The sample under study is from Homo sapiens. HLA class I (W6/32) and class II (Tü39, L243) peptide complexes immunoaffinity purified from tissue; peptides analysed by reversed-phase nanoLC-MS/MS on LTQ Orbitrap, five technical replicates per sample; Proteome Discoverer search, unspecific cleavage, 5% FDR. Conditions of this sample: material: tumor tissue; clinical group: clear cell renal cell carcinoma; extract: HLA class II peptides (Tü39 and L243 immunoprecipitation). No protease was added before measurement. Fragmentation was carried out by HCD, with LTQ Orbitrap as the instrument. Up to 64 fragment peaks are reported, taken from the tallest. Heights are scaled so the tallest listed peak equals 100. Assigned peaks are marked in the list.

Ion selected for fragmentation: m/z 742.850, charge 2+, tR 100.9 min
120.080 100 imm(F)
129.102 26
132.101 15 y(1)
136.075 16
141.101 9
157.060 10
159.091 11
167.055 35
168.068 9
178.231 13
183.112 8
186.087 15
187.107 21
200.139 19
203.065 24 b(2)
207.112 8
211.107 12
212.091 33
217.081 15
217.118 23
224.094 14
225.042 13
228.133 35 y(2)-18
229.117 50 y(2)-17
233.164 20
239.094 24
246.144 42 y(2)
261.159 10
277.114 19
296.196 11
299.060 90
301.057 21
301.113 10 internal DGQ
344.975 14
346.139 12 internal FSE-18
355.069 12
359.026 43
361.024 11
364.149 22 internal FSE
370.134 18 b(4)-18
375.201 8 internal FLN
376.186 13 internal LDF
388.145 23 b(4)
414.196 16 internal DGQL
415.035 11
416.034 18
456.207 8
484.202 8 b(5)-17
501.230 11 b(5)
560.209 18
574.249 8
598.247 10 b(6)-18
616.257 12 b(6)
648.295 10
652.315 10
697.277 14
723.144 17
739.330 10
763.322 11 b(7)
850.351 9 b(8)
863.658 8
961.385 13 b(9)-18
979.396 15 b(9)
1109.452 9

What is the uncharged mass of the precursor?
(m/z − 1.00728) × 2 = 1483.685 Da.

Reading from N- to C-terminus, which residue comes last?
That is leucine or isoleucine (L/I).

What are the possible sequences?
  SDGQLDFSEFLNL: 99%